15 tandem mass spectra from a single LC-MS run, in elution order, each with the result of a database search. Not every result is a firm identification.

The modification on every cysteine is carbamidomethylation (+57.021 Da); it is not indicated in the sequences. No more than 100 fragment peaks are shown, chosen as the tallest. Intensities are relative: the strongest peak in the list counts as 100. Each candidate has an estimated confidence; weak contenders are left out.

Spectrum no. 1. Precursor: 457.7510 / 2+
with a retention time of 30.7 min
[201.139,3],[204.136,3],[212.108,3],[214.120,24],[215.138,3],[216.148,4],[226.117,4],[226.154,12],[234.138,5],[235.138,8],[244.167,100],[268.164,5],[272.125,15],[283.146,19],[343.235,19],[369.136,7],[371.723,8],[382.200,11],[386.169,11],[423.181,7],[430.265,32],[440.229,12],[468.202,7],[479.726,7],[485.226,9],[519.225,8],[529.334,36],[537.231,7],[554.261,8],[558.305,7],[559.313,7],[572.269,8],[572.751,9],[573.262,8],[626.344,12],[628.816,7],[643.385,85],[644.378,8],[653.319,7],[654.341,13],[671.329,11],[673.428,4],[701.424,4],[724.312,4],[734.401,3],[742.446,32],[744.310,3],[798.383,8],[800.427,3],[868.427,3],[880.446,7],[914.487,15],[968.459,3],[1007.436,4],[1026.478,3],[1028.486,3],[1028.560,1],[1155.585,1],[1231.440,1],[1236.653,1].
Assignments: {"244.167": "y2", "343.235": "y3", "430.265": "y4", "529.334": "y5", "643.385": "y6", "742.446": "y7", "371.723": "y7²⁺", "272.125": "b3", "386.169": "b4", "485.226": "b5", "572.269": "b6", "671.329": "b7", "226.154": "y2-H2O", "626.344": "y6-NH3", "369.136": "b4-NH3", "468.202": "b5-NH3", "554.261": "b6-H2O", "653.319": "b7-H2O", "214.120": "int. VN"}
Leading candidate: GDVNVSVPK - 0.99
Modifications: none; Bond coverage: 6 of 8

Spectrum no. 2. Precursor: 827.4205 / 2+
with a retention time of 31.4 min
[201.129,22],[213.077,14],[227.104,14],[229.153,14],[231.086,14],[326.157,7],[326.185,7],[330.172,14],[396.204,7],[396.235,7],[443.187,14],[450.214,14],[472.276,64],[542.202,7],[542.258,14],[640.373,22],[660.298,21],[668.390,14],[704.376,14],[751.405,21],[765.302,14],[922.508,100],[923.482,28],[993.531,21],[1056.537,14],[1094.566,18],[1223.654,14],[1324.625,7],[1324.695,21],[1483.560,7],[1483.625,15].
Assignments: {"472.276": "y4", "640.373": "y6", "922.508": "y9", "993.531": "y10", "1094.566": "y11", "1223.654": "y12", "1324.695": "y13", "201.129": "b2", "330.172": "b3", "229.153": "y2-NH3", "751.405": "y7-NH3", "542.258": "b5-H2O", "227.104": "int. PE"}
Leading candidate: TVETETAPGQPAPEVK - 0.90
Modifications: none; Bond coverage: 8 of 15

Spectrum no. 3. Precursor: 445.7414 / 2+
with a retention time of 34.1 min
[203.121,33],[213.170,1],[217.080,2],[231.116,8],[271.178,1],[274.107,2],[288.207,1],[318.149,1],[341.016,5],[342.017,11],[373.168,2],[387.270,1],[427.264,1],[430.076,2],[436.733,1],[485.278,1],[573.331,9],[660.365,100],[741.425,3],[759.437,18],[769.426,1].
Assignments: {"288.207": "y2", "387.270": "y3", "573.331": "y5", "660.365": "y6", "759.437": "y7", "231.116": "b2", "318.149": "b3", "271.178": "y2-NH3", "427.264": "y4-NH3", "741.425": "y7-H2O", "203.121": "a2", "436.733": "precursor-H2O²⁺", "217.080": "int. SE", "373.168": "int. VSEG"}
Leading candidate: MVSEGVLR - 0.99
Modifications: none; Bond coverage: 5 of 7

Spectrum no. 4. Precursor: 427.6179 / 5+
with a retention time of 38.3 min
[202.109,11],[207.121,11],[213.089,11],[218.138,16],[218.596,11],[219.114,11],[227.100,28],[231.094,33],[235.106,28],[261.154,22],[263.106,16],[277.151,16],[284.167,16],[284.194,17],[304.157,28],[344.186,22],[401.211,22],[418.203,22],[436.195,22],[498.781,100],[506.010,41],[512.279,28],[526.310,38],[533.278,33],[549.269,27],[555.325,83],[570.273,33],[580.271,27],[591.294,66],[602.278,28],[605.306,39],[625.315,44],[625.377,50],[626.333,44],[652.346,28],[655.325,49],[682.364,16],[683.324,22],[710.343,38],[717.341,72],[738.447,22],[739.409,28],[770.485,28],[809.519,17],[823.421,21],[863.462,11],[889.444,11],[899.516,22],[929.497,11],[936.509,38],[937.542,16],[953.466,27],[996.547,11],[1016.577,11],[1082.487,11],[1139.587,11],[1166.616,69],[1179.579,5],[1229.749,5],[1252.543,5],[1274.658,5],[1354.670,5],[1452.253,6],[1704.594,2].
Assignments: {"717.341": "y5", "953.466": "y7", "570.273": "y9²⁺", "418.203": "y10³⁺", "655.325": "y11²⁺", "549.269": "b5", "591.294": "b11²⁺"}
Leading candidate: LPSHNIYGLGEHVHQNYR - 0.90
Modifications: none; Bond coverage: 6 of 17

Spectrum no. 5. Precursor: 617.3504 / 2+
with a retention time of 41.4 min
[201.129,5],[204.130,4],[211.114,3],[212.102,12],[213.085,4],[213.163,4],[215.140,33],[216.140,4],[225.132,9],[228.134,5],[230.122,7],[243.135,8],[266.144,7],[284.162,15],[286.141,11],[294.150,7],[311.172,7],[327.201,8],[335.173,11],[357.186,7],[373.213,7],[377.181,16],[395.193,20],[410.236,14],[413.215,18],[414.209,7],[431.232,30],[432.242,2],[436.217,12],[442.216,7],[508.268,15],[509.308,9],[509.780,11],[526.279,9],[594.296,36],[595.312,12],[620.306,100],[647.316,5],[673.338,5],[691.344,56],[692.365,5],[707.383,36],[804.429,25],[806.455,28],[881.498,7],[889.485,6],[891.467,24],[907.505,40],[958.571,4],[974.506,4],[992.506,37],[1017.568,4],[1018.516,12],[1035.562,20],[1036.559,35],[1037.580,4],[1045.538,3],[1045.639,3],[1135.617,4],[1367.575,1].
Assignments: {"431.232": "y5", "594.296": "y6", "707.383": "y7", "806.455": "y8", "907.505": "y9", "1035.562": "y10", "327.201": "b3", "357.186": "y4-NH3", "414.209": "y5-NH3", "889.485": "y9-H2O", "1018.516": "y10-NH3", "410.236": "b4-H2O", "509.308": "b5-H2O"}
Leading candidate: VVQTVLYGAGAR - 0.99
Modifications: none; Bond coverage: 6 of 11

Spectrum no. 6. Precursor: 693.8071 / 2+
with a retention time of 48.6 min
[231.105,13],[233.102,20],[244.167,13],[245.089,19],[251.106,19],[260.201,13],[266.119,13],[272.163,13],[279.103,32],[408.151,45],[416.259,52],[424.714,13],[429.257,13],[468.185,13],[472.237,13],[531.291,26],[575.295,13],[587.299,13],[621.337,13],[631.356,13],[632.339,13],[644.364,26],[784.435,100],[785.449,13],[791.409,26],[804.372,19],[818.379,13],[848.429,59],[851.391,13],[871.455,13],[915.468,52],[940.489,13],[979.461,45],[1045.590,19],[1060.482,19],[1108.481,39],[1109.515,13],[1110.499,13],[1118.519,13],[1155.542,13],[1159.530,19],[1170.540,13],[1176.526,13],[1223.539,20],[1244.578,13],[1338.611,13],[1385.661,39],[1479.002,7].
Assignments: {"416.259": "y4", "531.291": "y5", "644.364": "y6", "791.409": "y7", "848.429": "y8", "424.714": "y8²⁺", "979.461": "y9", "1223.539": "y11", "279.103": "b2", "784.435": "y8-CH4SO", "915.468": "y9-CH4SO", "251.106": "a2"}
Leading candidate: YDEMGM(ox)LDAVAR - 0.99
Modifications: oxidation on M6; Bond coverage: 8 of 11

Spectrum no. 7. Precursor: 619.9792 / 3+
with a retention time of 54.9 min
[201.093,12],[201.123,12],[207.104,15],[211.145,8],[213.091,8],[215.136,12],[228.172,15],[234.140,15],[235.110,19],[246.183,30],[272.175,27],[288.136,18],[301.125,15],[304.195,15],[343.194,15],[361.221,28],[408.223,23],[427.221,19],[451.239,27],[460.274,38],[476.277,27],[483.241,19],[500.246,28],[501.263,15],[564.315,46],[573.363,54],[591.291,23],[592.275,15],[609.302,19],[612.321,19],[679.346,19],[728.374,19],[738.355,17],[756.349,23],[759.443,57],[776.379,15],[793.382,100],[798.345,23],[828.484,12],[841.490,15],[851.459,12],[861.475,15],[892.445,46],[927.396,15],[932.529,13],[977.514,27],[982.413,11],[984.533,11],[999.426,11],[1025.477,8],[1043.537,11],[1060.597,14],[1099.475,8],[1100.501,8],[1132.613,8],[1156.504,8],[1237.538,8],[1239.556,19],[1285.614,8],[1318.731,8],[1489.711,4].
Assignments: {"246.183": "y2", "460.274": "y4", "573.363": "y5", "759.443": "y6", "228.172": "b2", "343.194": "b3", "927.396": "b9", "1099.475": "b11", "1043.537": "y9-NH3", "211.145": "b2-NH3"}
Leading candidate: VKDGPDGEEATWIVDVK - 0.90
Modifications: none; Bond coverage: 7 of 16

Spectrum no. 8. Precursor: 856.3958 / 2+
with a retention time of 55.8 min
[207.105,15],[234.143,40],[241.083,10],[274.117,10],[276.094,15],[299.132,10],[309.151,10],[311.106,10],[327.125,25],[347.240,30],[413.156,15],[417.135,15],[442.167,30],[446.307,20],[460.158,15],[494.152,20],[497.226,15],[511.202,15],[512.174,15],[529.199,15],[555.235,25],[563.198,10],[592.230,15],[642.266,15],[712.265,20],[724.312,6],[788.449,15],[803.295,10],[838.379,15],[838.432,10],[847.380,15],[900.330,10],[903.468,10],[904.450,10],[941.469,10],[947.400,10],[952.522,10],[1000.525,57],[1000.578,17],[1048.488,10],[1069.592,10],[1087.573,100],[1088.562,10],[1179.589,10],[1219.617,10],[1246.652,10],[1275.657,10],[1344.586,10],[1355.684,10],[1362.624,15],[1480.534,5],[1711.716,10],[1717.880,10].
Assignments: {"234.143": "y2", "788.449": "y7", "903.468": "y8", "1000.525": "y9", "1087.573": "y10", "712.265": "b7", "847.380": "precursor-H2O²⁺", "555.235": "int. PDNDL"}
Leading candidate: SDFSGMSPDNDLVLSK - 0.90
Modifications: none; Bond coverage: 5 of 15

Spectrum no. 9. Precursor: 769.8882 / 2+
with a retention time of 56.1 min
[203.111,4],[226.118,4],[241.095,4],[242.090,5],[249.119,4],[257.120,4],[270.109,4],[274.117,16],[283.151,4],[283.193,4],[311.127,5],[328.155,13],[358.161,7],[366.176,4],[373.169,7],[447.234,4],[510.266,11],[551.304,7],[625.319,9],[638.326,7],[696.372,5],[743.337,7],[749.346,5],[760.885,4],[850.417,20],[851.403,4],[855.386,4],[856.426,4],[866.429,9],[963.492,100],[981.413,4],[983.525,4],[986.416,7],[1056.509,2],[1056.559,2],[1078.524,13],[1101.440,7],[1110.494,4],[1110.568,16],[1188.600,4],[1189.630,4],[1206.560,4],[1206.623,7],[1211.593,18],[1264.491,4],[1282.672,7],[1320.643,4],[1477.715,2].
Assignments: {"510.266": "y4", "866.429": "y8", "963.492": "y9", "1110.568": "y10", "1211.593": "y11", "257.120": "b3", "328.155": "b4", "311.127": "b4-NH3", "760.885": "precursor-H2O²⁺", "249.119": "int. TF"}
Leading candidate: AGQATFPGLADAYTR - 0.90
Modifications: none; Bond coverage: 6 of 14

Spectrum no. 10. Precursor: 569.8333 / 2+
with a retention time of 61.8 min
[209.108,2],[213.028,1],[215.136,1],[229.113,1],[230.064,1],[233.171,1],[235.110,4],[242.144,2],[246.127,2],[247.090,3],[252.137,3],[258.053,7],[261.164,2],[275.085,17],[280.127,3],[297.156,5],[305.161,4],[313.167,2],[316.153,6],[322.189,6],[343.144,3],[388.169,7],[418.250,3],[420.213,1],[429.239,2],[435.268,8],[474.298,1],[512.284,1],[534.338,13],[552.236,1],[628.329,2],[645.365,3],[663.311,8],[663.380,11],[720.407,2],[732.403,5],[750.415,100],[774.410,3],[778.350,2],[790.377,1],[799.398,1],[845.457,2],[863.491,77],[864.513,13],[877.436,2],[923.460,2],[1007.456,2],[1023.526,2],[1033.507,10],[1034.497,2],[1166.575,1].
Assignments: {"663.380": "b6", "750.415": "b7", "863.491": "b8", "645.365": "b6-H2O", "732.403": "b7-H2O"}
Leading candidate: KFGTTKSLTR - 0.30

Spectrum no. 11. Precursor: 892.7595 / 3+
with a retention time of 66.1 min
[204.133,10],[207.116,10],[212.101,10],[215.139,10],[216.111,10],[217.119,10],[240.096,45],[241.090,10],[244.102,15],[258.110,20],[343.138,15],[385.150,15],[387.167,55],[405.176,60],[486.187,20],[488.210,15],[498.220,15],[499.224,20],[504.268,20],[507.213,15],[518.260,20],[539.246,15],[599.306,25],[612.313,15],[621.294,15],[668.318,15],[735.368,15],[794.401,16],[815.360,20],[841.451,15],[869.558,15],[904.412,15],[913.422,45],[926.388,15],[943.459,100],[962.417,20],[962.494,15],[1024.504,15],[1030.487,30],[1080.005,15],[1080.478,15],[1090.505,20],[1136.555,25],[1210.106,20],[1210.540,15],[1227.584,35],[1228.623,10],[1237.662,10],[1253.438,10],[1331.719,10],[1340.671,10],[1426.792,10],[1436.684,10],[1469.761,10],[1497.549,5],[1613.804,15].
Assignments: {"943.459": "y8", "1227.584": "y10", "1340.671": "y11", "735.368": "y12²⁺", "913.422": "y16²⁺", "1030.487": "y18²⁺", "1080.005": "y19²⁺", "1136.555": "y20²⁺", "1210.106": "y21²⁺", "258.110": "b2", "405.176": "b3", "518.260": "b4", "1210.540": "y10-NH3", "904.412": "y16-H2O²⁺", "240.096": "b2-H2O", "387.167": "b3-H2O"}
Leading candidate: EQFLVSFPDGSEIHFPNRQGDEK - 0.90
Modifications: none; Bond coverage: 9 of 22

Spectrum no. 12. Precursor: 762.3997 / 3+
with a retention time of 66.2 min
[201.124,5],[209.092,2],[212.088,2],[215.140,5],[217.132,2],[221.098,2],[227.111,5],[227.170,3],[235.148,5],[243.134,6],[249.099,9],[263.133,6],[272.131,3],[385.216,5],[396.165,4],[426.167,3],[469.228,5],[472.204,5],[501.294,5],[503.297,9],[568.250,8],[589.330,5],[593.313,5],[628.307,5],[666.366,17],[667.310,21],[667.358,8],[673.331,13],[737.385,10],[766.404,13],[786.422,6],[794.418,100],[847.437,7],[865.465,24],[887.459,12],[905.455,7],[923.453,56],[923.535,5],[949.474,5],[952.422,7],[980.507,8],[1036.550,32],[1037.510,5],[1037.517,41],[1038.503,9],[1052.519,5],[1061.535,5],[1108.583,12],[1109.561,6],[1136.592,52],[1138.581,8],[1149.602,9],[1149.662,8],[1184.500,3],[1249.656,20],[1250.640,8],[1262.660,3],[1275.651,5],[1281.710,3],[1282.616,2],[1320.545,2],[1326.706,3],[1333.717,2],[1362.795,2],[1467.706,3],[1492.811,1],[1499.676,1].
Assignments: {"503.297": "y4", "666.366": "y5", "737.385": "y6", "794.418": "y7", "923.453": "y8", "1036.550": "y9", "568.250": "b5", "766.404": "b7", "865.465": "b8", "1037.510": "b10", "1136.592": "b11", "1249.656": "b12", "385.216": "y3-NH3", "905.455": "y8-H2O", "847.437": "b8-H2O", "1108.583": "a11", "215.140": "int. IE-CO", "243.134": "int. IE"}
Leading candidate: LMEHGVVVDGVIIEGAYTNIR - 0.99
Modifications: none; Bond coverage: 11 of 20

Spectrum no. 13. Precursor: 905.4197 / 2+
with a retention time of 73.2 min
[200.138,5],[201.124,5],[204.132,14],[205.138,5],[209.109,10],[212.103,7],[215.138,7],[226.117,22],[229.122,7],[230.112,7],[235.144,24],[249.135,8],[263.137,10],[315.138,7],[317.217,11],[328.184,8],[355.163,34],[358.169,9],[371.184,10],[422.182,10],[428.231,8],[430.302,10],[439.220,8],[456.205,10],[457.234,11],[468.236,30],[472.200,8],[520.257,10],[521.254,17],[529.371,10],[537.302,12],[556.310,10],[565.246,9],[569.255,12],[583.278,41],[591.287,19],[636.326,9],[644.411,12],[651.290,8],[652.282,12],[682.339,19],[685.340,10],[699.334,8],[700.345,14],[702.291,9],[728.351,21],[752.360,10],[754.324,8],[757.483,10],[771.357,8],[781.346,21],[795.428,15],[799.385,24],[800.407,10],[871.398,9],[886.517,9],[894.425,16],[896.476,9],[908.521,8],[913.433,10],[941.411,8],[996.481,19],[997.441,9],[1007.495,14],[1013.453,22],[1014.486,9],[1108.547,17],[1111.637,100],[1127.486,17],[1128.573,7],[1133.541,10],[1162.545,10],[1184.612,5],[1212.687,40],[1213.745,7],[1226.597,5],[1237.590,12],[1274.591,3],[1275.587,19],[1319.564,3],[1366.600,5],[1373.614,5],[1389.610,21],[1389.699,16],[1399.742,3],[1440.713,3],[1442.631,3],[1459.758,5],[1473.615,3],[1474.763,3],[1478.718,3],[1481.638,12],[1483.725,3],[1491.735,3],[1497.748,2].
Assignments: {"422.182": "y3", "521.254": "y4", "652.282": "y5", "781.346": "y6", "894.425": "y7", "1007.495": "y8", "1108.547": "y9", "1237.590": "y10", "1481.638": "y12", "702.291": "b7", "200.138": "a3"}
Leading candidate: GLGTDEETLIEMVCSR - 0.90
Modifications: only the fixed ones; Bond coverage: 9 of 15

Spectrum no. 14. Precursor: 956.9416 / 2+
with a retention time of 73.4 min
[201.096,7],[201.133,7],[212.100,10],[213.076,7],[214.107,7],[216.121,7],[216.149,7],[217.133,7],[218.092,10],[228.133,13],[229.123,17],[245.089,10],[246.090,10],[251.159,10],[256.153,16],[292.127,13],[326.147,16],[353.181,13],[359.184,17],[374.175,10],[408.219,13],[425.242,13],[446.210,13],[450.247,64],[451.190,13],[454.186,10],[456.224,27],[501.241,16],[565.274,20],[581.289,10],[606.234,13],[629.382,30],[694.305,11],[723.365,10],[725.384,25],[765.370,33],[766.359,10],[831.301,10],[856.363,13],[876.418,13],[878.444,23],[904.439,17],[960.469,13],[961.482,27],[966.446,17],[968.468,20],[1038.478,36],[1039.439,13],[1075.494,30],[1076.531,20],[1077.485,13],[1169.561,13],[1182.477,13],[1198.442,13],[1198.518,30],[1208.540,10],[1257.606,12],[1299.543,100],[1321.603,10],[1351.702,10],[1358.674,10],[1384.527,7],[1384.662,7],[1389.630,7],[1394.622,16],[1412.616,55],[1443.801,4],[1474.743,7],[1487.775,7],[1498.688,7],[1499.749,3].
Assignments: {"450.247": "y3", "565.274": "y4", "694.305": "y5", "878.444": "y7", "1038.478": "y8", "1198.518": "y9", "1299.543": "y10", "1412.616": "y11", "501.241": "b5", "1394.622": "y11-H2O", "353.181": "b4-NH3"}
Leading candidate: AALNMLTCCLAEDFQR - 0.99
Modifications: only the fixed ones; Bond coverage: 8 of 15

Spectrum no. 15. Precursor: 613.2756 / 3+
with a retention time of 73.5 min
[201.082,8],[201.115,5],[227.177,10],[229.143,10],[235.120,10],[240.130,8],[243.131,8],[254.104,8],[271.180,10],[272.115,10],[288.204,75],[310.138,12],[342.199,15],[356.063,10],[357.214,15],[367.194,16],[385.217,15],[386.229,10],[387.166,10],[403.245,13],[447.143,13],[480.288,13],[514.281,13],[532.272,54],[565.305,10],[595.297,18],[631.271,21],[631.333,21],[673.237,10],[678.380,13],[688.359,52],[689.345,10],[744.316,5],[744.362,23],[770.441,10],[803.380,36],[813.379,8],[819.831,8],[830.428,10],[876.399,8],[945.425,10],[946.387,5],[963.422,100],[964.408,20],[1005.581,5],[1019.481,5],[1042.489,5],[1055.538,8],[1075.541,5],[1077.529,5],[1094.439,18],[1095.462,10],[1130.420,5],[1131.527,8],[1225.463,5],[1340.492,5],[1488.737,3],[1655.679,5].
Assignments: {"288.204": "y2", "532.272": "y4", "631.333": "y5", "688.359": "y6", "803.380": "y7", "963.422": "y8", "1094.439": "y9", "744.362": "b7", "271.180": "y2-NH3", "385.217": "y3-H2O", "945.425": "y8-H2O", "946.387": "y8-NH3", "367.194": "b4-H2O", "480.288": "b5-H2O", "595.297": "b6-H2O", "342.199": "int. LID"}
Leading candidate: EAALIDMMCDGVEDLR - 0.90
Modifications: only the fixed ones; Bond coverage: 7 of 15

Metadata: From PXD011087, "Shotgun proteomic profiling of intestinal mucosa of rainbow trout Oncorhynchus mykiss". The origin of the sample is Oncorhynchus mykiss. Rainbow trout were bath-exposed to Yersinia ruckeri biotype 1 (CSF007-82) or biotype 2 (A7959-11), or mock-exposed to sterile broth, and the posterior intestinal mucosa was sampled to profile proteome changes. Pools of three fish form three biological replicates per group; these runs are the information-dependent acquisition runs at 3 days post exposure. Recorded for this sample: material: posterior intestinal mucosa; treatment: Yersinia ruckeri biotype 1 (CSF007-82) bath exposure; time: 3 days post exposure; extract: FASP tryptic digest. Enzymatic digestion was performed using trypsin. The measurements were made on TripleTOF 5600.